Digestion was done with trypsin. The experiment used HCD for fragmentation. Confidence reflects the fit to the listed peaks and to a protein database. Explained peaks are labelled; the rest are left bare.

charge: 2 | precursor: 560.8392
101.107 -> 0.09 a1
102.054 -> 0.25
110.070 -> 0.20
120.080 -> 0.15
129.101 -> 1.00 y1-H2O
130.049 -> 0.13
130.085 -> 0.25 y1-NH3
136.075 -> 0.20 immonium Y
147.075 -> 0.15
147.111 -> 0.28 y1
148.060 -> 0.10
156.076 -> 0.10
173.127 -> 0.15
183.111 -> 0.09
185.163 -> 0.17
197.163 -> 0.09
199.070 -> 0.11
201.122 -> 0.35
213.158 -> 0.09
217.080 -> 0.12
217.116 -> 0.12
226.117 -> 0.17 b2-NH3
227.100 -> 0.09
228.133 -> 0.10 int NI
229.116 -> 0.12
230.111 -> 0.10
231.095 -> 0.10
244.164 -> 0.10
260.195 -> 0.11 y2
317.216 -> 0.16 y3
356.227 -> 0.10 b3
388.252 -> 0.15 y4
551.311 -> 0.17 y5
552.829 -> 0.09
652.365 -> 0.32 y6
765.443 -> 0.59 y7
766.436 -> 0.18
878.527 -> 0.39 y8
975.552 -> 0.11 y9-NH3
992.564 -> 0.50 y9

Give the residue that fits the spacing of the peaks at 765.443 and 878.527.
The spacing of 113.084 matches leucine or isoleucine (L/I), whose residue mass is 113.084.

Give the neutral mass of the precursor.
First m/z − 1.00728, then × 2: 1119.664 Da.

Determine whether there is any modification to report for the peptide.
Modifications to report: none.

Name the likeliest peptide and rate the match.
KNILTYAGLK
Confidence: 99%

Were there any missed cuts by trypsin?
Cleavage did not occur after K1; the total is 1.